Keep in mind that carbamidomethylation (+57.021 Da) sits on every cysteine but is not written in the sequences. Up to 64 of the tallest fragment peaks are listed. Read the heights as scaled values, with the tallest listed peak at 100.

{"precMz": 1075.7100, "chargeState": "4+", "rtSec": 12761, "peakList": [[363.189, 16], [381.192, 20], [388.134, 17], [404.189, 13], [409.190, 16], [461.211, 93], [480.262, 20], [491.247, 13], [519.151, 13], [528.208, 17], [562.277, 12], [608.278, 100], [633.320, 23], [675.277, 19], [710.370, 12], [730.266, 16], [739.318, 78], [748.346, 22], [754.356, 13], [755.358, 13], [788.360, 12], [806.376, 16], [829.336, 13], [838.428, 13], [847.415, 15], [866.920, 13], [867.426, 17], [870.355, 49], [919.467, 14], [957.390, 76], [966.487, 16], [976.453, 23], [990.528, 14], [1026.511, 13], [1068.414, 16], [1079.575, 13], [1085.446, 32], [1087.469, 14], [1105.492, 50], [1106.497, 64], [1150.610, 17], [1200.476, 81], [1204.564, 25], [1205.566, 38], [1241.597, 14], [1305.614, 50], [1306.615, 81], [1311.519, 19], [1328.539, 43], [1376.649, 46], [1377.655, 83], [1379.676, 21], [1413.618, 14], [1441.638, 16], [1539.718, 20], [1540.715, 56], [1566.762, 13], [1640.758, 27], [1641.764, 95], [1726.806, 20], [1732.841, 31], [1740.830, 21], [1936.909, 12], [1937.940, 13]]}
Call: EGVMEFLLANHPLDCPICDQGGECDLQDQSMMFGNDR at M+1
Probability: 0.90
Chemical formula: C177H272N50O63S6
Calculated mass: 4297.7942 Da
Intensity explained: 42%
Cleavages seen: 16 of 36
Source protein: NADH-ubiquinone oxidoreductase 75 kDa subunit, mitochondrial (NDUFS1, P28331)
Neutral mass: 4298.811 Da (M+1 peak)
Order not fixed by the main ion series: E1-L7, A9-H11, P12-D14, P16-I17, C18-D19, Q20-L26, N35-R37
What each peak is: 404.189 is y3, 461.211 is y4, 528.208 is b5-H2O, 608.278 is y5, 675.277 is b6-H2O, 739.318 is y6, 788.360 is b7-H2O, 806.376 is b7, 870.355 is y7, 919.467 is b8, 957.390 is y8, 1068.414 is y9-NH3, 1085.446 is y9, 1106.497 is b19++, 1200.476 is y10, 1241.597 is b11, 1311.519 is y11-NH3, 1328.539 is y11, 1566.762 is b14, 1726.806 is b15, 1936.909 is b17

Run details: Source species: Homo sapiens. Experimental condition: strain: OVISE; material: cultured cells; genotype: ARID1A mutant with tet-inducible wild-type ARID1A; treatment: vehicle (DMSO); time: 96 h; medium: RPMI 1640 with 10% fetal calf serum. The proteins underwent trypsin digestion. Fragmentation by HCD.